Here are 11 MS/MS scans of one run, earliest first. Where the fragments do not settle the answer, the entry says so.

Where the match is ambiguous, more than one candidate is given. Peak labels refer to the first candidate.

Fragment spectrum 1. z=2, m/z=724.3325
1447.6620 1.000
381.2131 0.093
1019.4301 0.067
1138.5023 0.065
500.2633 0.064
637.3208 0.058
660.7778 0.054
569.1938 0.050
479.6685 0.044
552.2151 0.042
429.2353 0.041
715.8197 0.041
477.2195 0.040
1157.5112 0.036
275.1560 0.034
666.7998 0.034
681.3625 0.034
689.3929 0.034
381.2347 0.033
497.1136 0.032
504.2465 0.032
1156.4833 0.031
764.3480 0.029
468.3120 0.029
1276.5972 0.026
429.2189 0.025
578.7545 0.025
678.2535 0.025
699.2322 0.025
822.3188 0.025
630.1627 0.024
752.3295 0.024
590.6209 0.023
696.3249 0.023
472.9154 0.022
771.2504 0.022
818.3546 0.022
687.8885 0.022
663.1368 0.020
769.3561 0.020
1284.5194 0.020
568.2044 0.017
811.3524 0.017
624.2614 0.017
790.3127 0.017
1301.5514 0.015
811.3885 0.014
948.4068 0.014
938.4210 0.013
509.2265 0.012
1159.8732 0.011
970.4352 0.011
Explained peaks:
m/z 381.21: y(3)
m/z 696.32: y(6)
m/z 811.35: y(7)
m/z 948.41: y(8)
m/z 1019.43: y(9)
m/z 1156.48: y(10)
m/z 578.75: y(10)^2+
m/z 429.22: b(3)
m/z 500.26: b(4)
m/z 637.32: b(5)
m/z 1138.50: b(10)
m/z 1301.55: b(11)
m/z 1284.52: b(11)-17
m/z 715.82: prec-17^2+
m/z 1447.66: prec
m/z 509.23: int. YHAH
Suggested sequence: KYHAHDEAN(+0.98)AYK
ID confidence: 0.95
Precursor error: -1.6 ppm

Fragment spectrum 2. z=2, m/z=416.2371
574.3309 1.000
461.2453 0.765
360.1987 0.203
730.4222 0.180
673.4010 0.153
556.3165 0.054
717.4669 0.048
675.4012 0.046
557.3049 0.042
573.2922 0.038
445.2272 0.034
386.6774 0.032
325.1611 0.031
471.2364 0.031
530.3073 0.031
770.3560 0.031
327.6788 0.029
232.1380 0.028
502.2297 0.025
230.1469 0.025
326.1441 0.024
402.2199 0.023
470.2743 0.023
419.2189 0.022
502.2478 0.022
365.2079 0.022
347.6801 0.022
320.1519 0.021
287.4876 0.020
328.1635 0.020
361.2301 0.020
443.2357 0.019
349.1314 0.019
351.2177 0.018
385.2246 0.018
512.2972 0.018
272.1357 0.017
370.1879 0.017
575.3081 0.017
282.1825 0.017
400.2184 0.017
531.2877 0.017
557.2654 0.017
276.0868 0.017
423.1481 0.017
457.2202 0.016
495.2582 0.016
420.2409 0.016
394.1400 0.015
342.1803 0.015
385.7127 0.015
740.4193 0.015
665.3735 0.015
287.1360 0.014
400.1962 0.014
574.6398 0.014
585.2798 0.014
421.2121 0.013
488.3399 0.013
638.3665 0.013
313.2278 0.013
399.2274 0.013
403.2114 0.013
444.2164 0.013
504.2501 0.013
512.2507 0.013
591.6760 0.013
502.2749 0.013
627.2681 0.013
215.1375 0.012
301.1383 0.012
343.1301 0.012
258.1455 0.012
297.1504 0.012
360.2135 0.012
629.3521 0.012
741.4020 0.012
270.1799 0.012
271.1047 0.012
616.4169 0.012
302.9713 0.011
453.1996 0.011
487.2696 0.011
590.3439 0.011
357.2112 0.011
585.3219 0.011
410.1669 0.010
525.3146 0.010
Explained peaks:
m/z 232.14: y(2)
m/z 360.20: y(3)
m/z 461.25: y(4)
m/z 574.33: y(5)
m/z 673.40: y(6)
m/z 730.42: y(7)
m/z 258.15: b(3)
m/z 443.24: y(4)-18
m/z 444.22: y(4)-17
m/z 556.32: y(5)-18
m/z 557.30: y(5)-17
m/z 230.15: a(3)
m/z 215.14: int. LT
m/z 270.18: int. GVL
m/z 287.14: int. TQG
m/z 400.22: int. LTQG
Suggested sequence: TGVLTQGR
ID confidence: 0.99
Precursor error: -1.6 ppm

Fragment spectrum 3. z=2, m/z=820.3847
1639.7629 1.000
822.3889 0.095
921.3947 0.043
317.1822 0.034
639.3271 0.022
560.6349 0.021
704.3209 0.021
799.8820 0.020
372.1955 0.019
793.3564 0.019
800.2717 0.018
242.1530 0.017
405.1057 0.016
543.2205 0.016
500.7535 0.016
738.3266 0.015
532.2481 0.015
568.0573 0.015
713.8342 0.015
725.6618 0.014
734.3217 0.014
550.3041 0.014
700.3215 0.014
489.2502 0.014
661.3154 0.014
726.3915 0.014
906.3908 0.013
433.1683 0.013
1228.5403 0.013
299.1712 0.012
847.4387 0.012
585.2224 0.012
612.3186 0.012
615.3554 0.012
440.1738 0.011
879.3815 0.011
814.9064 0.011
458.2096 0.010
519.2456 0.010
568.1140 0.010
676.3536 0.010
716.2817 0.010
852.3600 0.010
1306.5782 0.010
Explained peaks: none made
Suggested sequence: no peptide assigned

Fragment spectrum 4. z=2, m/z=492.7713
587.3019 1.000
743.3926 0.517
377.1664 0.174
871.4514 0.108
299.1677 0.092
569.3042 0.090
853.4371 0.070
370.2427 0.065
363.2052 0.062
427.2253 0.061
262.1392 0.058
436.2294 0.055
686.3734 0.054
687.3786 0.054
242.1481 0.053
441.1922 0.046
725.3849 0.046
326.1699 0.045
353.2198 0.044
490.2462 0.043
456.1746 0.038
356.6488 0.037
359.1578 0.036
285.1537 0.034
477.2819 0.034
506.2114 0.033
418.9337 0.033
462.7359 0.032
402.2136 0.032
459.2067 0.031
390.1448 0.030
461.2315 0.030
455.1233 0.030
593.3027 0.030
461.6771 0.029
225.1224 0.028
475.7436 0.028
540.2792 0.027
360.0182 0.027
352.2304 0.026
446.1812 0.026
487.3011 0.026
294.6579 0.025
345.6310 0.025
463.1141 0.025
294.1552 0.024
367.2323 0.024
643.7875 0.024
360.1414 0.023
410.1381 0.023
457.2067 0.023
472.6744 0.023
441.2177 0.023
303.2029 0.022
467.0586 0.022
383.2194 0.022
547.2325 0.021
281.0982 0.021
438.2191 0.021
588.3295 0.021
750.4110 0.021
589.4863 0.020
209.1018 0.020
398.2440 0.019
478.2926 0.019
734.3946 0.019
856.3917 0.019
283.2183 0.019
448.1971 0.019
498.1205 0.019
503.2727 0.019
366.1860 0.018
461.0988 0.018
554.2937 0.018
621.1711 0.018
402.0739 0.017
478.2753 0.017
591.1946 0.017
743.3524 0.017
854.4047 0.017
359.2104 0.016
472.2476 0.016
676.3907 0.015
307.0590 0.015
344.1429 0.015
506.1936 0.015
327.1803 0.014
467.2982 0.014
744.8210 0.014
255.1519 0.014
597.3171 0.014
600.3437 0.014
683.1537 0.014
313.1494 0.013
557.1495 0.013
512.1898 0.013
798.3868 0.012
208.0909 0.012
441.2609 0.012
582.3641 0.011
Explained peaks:
m/z 262.14: y(2)
m/z 377.17: y(3)
m/z 490.25: y(4)
m/z 587.30: y(5)
m/z 294.16: y(5)^2+
m/z 686.37: y(6)
m/z 743.39: y(7)
m/z 871.45: y(8)
m/z 436.23: y(8)^2+
m/z 242.15: b(2)
m/z 299.17: b(3)
m/z 398.24: b(4)
m/z 359.16: y(3)-18
m/z 360.14: y(3)-17
m/z 285.15: y(5)-18^2+
m/z 725.38: y(7)-18
m/z 853.44: y(8)-18
m/z 427.23: y(8)-18^2+
m/z 225.12: b(2)-17
m/z 477.28: b(5)-18
m/z 370.24: a(4)
m/z 326.17: int. PIN(+0.98)
m/z 344.14: int. IN(+0.98)D
m/z 367.23: int. GVPI
Suggested sequence: LQGVPIN(+0.98)DK
ID confidence: 0.99
Precursor error: -0.7 ppm

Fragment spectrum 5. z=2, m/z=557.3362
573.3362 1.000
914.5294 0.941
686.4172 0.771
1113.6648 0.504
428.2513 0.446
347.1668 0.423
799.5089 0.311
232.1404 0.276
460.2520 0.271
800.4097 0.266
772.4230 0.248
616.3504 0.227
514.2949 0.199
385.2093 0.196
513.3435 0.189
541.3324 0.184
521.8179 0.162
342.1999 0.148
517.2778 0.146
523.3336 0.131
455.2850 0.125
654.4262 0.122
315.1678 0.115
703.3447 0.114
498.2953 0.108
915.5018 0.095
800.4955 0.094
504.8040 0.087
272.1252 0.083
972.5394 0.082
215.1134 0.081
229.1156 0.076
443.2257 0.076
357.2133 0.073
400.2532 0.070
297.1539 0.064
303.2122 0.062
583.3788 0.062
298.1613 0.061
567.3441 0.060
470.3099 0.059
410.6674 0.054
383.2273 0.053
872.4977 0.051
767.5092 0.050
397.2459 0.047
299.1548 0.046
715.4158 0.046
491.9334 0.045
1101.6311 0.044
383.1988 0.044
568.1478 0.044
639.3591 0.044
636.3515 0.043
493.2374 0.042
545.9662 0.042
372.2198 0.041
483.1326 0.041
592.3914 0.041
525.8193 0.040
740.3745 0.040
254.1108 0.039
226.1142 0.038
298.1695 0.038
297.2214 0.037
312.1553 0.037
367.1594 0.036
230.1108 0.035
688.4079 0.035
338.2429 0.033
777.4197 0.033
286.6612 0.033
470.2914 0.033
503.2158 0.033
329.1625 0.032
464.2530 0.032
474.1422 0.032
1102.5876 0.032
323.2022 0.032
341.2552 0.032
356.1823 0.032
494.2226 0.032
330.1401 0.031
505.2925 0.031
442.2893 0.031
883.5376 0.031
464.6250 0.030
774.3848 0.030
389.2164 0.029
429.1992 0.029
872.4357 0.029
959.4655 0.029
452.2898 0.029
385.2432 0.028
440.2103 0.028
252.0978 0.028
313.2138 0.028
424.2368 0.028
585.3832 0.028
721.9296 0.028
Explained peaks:
m/z 232.14: y(2)
m/z 347.17: y(3)
m/z 460.25: y(4)
m/z 573.34: y(5)
m/z 686.42: y(6)
m/z 799.51: y(7)
m/z 400.25: y(7)^2+
m/z 914.53: y(8)
m/z 521.82: y(9)^2+
m/z 315.17: b(3)
m/z 428.25: b(4)
m/z 541.33: b(5)
m/z 654.43: b(6)
m/z 767.51: b(7)
m/z 215.11: y(2)-17
m/z 330.14: y(3)-17
m/z 443.23: y(4)-17
m/z 297.15: b(3)-18
m/z 523.33: b(5)-18
m/z 513.34: a(5)
m/z 1113.66: prec
m/z 342.20: int. DLI
m/z 357.21: int. KDL
m/z 455.29: int. DLII
Suggested sequence: AKDLIILN(+0.98)GR
ID confidence: 0.99
Precursor error: +2.2 ppm

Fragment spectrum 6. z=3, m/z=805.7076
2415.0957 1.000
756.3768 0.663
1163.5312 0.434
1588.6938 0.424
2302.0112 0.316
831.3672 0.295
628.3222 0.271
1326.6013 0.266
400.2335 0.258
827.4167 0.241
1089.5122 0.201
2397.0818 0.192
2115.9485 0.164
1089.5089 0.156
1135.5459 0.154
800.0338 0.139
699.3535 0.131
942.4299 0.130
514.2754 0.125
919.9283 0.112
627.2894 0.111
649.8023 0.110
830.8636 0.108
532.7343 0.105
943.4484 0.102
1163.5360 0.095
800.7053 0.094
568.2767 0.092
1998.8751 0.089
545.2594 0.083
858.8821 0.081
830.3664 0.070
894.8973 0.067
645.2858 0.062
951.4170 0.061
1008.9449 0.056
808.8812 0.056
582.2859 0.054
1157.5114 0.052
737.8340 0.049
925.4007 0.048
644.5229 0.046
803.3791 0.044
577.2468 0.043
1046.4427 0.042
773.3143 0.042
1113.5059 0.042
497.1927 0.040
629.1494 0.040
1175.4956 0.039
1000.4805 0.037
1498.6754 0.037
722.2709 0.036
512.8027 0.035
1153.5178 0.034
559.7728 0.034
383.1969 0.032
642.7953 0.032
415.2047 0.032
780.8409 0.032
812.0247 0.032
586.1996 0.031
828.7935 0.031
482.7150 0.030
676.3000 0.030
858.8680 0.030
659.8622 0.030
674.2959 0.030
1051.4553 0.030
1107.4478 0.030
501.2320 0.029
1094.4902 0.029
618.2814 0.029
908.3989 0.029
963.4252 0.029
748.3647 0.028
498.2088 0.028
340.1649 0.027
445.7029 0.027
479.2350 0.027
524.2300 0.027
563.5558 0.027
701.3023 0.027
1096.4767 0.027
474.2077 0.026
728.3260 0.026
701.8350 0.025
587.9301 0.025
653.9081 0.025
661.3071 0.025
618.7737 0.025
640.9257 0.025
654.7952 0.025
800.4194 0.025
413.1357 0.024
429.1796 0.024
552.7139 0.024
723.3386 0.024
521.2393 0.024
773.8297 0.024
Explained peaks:
m/z 400.23: y(3)
m/z 514.28: y(4)
m/z 628.32: y(5)
m/z 699.35: y(6)
m/z 756.38: y(7)
m/z 827.42: y(8)
m/z 942.43: y(9)
m/z 1089.51: y(10)
m/z 545.26: y(10)^2+
m/z 919.93: y(16)^2+
m/z 1094.49: y(19)^2+
m/z 2302.01: y(20)
m/z 963.43: b(8)
m/z 532.73: b(9)^2+
m/z 1163.53: b(10)
m/z 1326.60: b(11)
m/z 1588.69: b(13)
m/z 830.37: b(14)^2+
m/z 858.88: b(15)^2+
m/z 951.42: b(17)^2+
m/z 925.40: y(9)-17
m/z 618.28: y(11)-17^2+
m/z 831.37: b(7)-17
m/z 1046.44: b(9)-18
m/z 524.23: b(9)-17^2+
m/z 654.80: b(11)-18^2+
m/z 728.33: b(12)-18^2+
m/z 1998.88: b(18)-17
m/z 1135.55: a(10)
m/z 800.03: prec-17^3+
m/z 2415.10: prec
m/z 340.16: int. NPQ
m/z 830.86: b(14)^2+ M+1
Suggested sequence: LNAN(+0.98)YDRDTVYFDAGANNPQR
ID confidence: 0.65
Alternative assignments: LN(+0.98)ANYDRDTVYFDAGANNPQR 0.30
These differ only in where the modification sits.

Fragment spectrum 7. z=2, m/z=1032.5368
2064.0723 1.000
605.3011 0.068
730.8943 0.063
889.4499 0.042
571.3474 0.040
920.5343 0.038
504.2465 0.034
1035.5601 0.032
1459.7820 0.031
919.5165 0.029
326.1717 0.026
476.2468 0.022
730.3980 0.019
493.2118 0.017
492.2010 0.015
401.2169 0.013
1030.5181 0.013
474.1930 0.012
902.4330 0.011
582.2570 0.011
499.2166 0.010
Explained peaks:
m/z 571.35: y(5)
m/z 919.52: y(8)
m/z 1459.78: y(13)
m/z 730.40: y(13)^2+
m/z 504.25: b(5)
m/z 605.30: b(6)
m/z 1030.52: b(10)
m/z 2064.07: prec
Suggested sequence: GDAFITPQTVN(+0.98)GYKPEVVK
ID confidence: 0.85
Alternative assignments: something unlisted 0.15
Precursor error: +0.7 ppm

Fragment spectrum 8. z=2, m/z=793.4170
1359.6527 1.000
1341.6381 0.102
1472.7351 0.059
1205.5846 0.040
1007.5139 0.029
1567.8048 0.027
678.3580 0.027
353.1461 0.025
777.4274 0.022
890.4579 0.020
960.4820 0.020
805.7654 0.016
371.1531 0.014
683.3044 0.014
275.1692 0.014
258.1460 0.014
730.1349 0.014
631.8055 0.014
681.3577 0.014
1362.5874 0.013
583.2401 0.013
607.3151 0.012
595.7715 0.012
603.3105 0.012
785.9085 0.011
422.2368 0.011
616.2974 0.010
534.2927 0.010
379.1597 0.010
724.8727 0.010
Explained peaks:
m/z 275.17: y(2)
m/z 422.24: y(3)
m/z 607.32: y(5)
m/z 678.36: y(6)
m/z 777.43: y(7)
m/z 1007.51: y(9)
m/z 1205.58: y(11)
m/z 631.81: y(12)^2+
m/z 1359.65: y(13)
m/z 1472.74: y(14)
m/z 258.15: y(2)-17
m/z 1341.64: y(13)-18
m/z 890.46: b(9)-18
m/z 353.15: int. PGT(-18.01)D
Suggested sequence: ILPGT(-18.01)DTEVANAFQK
ID confidence: 0.55
Alternative assignments: ILPGTD(-18.01)TEVANAFQK 0.30; something unlisted 0.15
These differ only in where the modification sits.

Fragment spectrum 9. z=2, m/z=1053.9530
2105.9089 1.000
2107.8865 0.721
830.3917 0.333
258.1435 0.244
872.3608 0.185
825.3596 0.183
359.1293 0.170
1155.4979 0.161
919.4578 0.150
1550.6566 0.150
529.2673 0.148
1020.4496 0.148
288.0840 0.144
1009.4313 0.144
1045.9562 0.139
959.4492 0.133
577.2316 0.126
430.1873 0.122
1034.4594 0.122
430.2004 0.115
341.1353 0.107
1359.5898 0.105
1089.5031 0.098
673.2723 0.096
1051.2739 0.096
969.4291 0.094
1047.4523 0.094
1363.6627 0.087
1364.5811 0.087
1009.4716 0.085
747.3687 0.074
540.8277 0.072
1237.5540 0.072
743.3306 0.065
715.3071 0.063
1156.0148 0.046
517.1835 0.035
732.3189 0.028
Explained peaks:
m/z 258.14: y(3)
m/z 830.39: y(8)
m/z 959.45: y(9)
m/z 1364.58: y(12)
m/z 1550.66: y(14)
m/z 825.36: y(15)^2+
m/z 743.33: b(8)
m/z 872.36: b(9)
m/z 1009.43: b(19)^2+
m/z 288.08: int. DDG
Suggested sequence: ADDGVVDAEFEEVDDN(+0.98)KPAA
ID confidence: 0.80
Alternative assignments: something unlisted 0.20

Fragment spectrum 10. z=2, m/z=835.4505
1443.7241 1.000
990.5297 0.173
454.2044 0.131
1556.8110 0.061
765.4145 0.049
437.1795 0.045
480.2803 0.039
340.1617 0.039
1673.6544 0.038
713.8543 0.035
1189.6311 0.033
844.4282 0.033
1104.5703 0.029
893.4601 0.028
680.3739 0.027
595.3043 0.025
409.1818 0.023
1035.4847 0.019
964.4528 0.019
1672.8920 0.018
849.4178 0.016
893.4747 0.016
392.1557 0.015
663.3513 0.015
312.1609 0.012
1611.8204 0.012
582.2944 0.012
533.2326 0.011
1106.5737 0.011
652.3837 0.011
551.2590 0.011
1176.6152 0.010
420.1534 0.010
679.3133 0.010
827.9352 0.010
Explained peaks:
m/z 480.28: y(4)
m/z 595.30: y(5)
m/z 765.41: y(7)
m/z 893.47: y(9)
m/z 990.53: y(10)
m/z 1104.57: y(11)
m/z 1443.72: y(15)
m/z 1556.81: y(16)
m/z 680.37: b(7)
m/z 713.85: y(15)-17^2+
m/z 663.35: b(7)-17
m/z 652.38: a(7)
m/z 340.16: int. PGNA
m/z 454.20: int. PGNAN
m/z 551.26: int. PGNANP
Suggested sequence: ILPGNANPGAGLDAYVK
ID confidence: 0.99
Precursor error: +1.8 ppm
Termini: one end was not made by the enzyme

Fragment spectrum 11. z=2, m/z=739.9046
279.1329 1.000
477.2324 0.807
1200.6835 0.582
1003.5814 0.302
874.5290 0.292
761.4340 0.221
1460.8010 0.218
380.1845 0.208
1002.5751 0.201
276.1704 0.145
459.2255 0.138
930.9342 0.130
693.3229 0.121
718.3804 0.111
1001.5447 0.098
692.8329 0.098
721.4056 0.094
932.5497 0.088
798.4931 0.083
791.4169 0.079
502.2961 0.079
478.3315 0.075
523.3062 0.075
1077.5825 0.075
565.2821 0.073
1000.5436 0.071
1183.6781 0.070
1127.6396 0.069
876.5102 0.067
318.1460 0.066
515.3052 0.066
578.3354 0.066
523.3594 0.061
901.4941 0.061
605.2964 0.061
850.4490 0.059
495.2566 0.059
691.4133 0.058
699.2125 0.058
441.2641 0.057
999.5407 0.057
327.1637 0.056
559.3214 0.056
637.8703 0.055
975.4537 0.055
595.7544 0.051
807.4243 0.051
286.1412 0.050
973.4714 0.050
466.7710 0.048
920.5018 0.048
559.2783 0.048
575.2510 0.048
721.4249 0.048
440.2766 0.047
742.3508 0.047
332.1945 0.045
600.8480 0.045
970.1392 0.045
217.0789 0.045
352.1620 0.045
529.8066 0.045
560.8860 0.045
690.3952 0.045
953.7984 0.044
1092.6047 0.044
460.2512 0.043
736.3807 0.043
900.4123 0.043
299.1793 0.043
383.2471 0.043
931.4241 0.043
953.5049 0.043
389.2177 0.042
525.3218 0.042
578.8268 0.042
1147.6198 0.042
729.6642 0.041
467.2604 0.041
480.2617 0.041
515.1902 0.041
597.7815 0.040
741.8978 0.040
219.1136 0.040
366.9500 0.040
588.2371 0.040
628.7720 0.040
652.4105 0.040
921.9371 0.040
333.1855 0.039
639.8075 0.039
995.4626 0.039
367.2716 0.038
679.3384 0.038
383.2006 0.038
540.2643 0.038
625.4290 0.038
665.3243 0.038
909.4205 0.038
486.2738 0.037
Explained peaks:
m/z 279.13: y(2)
m/z 380.18: y(3)
m/z 477.23: y(4)
m/z 605.30: y(6)
m/z 718.38: y(7)
m/z 999.54: y(10)
m/z 1127.64: y(11)
m/z 637.87: y(12)^2+
m/z 352.16: b(3)
m/z 480.26: b(4)
m/z 690.40: b(6)
m/z 761.43: b(7)
m/z 874.53: b(8)
m/z 1002.58: b(10)
m/z 1200.68: b(12)
m/z 600.85: b(12)^2+
m/z 459.23: y(4)-18
m/z 276.17: int. FK
m/z 327.16: int. GAPT
m/z 1000.54: y(10) M+1
Suggested sequence: GFFKPLAIGAPTPY
ID confidence: 0.99
Precursor error: -1.5 ppm
Termini: one end was not made by the enzyme

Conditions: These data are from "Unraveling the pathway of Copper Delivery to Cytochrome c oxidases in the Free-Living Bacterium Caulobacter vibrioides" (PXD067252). Taxon: Caulobacter vibrioides NA1000. Recorded for this sample: strain: NA1000; material: whole cells. Proteins were subjected to digestion with trypsin. Acquisition was done on timsTOF Pro.